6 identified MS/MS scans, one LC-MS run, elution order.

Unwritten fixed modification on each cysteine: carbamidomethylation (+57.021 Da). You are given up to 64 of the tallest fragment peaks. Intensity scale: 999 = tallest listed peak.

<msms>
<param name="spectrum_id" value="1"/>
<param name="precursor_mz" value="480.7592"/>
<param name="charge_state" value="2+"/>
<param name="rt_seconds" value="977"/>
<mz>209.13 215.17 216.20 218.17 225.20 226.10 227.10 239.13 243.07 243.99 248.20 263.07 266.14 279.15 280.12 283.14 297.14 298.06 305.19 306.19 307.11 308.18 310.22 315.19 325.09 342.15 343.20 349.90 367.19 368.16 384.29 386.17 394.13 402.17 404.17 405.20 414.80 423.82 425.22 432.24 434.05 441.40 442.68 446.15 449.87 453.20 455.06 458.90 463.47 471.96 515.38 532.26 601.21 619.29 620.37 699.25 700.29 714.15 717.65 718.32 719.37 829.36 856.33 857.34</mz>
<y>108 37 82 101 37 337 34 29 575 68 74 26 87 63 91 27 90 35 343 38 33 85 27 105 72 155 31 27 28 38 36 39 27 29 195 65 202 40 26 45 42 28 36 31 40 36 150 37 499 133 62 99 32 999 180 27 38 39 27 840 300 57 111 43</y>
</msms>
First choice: NQVSQVSAK (confidence 0.99)
Peaks accounted for: a2 at 215.17, y2 at 218.17, b2-NH3 at 226.10, b2 at 243.07, y3 at 305.19, b3-NH3 at 325.09, b3 at 342.15, y4-H2O at 386.17, y4 at 404.17, y4 M+1 at 405.20, y8-H2O^2 at 414.80, precursor-H2O^2 at 471.96, y5 at 532.26, y6-H2O at 601.21, y6 at 619.29, y6 M+1 at 620.37, y7-H2O at 700.29, y7 at 718.32, y7 M+1 at 719.37, y8-NH3 at 829.36

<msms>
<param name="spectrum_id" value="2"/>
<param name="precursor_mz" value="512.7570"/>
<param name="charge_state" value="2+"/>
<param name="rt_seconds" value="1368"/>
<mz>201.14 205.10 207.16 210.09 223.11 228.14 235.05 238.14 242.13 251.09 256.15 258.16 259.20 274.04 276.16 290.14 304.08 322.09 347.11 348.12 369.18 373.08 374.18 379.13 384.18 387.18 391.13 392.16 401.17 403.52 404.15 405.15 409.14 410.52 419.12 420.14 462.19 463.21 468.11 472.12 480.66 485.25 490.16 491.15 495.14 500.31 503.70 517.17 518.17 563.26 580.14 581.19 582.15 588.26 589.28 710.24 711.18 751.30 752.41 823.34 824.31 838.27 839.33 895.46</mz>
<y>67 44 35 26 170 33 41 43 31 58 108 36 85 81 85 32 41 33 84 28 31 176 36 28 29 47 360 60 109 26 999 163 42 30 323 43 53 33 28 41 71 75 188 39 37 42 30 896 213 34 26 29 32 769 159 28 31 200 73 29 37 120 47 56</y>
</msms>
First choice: EGSYALGATR (confidence 0.99)
Peaks accounted for: b3-H2O at 256.15, y2-H2O at 258.16, y5^2 at 259.20, b3 at 274.04, y2 at 276.16, y3 at 347.11, y4-NH3 at 387.18, y4 at 404.15, y4 M+1 at 405.15, a4 at 409.14, b4-H2O at 419.12, b4-H2O M+1 at 420.14, b5-H2O at 490.16, b5-H2O M+1 at 491.15, y5 at 517.17, y5 M+1 at 518.17, y6 at 588.26, y6 M+1 at 589.28, y7 at 751.30, y7 M+1 at 752.41, y8 at 838.27, y8 M+1 at 839.33, y9 at 895.46

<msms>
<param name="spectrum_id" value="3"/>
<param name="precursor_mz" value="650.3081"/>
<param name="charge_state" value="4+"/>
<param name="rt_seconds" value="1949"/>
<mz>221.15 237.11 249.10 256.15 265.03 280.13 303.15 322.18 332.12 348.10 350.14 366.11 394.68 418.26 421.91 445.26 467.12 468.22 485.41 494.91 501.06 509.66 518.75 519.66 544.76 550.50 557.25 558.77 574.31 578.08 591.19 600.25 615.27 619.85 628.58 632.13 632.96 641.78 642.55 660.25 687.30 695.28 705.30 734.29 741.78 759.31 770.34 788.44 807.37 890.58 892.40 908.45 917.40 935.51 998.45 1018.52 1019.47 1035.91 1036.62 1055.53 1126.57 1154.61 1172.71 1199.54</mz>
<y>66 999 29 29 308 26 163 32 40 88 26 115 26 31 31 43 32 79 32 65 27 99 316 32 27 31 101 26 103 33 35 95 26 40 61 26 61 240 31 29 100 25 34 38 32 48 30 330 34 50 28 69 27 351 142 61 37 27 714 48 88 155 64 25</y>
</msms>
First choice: ISSDYHDADLPEGENHIASATSIR (confidence 0.90)
Peaks accounted for: y11^2 at 600.25, y12^2 at 628.58, y7-H2O at 687.30, y7 at 705.30, y22^2 at 1199.54

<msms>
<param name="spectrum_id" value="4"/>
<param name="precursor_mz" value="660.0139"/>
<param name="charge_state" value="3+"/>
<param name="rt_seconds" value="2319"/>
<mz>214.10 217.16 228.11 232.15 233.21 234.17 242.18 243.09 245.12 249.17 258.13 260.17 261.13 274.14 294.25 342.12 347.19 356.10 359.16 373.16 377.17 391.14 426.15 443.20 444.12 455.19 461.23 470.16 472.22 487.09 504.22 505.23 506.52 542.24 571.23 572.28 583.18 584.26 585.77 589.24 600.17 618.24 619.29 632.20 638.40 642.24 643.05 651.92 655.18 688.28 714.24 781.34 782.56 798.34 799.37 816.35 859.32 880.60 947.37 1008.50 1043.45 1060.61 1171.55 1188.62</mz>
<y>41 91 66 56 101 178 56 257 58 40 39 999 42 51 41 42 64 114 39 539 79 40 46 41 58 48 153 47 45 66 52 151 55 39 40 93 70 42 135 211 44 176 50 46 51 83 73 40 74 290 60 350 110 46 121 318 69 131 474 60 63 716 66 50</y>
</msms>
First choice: LVQENAVSEGAVYIQTTR (confidence 0.90)
Peaks accounted for: y2-H2O at 258.13, y3-H2O at 359.16, y3 at 377.17, y6^2 at 391.14, b4 at 470.16, y4 at 505.23, y5 at 618.24, y5 M+1 at 619.29, y6 at 781.34, y7 at 880.60, y9 at 1008.50

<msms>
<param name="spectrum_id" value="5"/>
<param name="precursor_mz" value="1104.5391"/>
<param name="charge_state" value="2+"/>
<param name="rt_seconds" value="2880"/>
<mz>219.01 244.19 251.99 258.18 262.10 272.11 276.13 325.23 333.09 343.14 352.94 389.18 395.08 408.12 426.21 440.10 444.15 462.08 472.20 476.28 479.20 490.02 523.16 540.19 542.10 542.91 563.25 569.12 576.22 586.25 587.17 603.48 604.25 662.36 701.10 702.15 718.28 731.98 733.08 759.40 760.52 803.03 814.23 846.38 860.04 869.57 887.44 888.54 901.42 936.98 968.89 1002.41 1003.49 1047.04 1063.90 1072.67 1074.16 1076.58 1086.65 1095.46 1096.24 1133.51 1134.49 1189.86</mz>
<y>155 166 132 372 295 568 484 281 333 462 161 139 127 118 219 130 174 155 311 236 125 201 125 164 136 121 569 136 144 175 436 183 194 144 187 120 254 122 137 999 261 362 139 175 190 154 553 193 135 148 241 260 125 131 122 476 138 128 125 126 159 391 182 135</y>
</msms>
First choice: DGVAM(+15.99)NPLNFMDKPVSSIEK (confidence 0.99)
Peaks accounted for: a3 at 244.19, b3 at 272.11, y2 at 276.13, b4 at 343.14, y3 at 389.18, a5 at 462.08, b5-H2O at 472.20, y4 at 476.28, y5 at 563.25, a6 at 576.22, b6-H2O at 586.25, b6-NH3 at 587.17, b6 at 604.25, y6 at 662.36, y7 at 759.40, y7 M+1 at 760.52, y14^2 at 803.03, b8 at 814.23, y15^2 at 860.04, y8 at 887.44, y8 M+1 at 888.54, y9 at 1002.41, y9 M+1 at 1003.49, y19^2 at 1047.04, precursor-H2O^2 at 1095.46, y10 at 1133.51, y10 M+1 at 1134.49

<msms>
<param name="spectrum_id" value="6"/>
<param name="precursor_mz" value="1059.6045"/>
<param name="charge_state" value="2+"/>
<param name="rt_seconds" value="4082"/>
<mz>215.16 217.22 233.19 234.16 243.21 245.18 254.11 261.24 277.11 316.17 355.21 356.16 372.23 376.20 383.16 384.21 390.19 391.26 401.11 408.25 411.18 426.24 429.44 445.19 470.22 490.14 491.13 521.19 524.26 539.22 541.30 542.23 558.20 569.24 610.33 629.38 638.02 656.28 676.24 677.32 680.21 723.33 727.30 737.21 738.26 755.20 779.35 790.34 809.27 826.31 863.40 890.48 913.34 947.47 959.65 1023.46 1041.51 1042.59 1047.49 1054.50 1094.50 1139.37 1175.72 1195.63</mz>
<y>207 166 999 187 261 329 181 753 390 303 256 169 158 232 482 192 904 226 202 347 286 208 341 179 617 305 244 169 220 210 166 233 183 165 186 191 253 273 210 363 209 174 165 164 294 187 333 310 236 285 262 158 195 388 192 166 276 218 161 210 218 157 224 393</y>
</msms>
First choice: VTPGVTALLATFGYASVPVVR (confidence 0.99)
Peaks accounted for: b4 or y3-H2O at 355.21, a5 at 426.24, y4 at 470.22, y5 at 569.24, y6 at 656.28, y7 at 727.30, y8 at 890.48, y9 at 947.47, y19^2 at 959.65, y10 at 1094.50, y11 at 1195.63

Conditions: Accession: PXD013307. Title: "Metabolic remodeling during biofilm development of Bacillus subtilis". Source organism: Bacillus subtilis subsp. subtilis NCIB 3610 = ATCC 6051 = DSM 10. Recorded for this sample: strain: NCIB 3610; material: pellicle biofilm cells; time: 32 h. Digestion: trypsin. Fragmented using HCD. Fragment masses are of low resolution, good to about 0.5 m/z.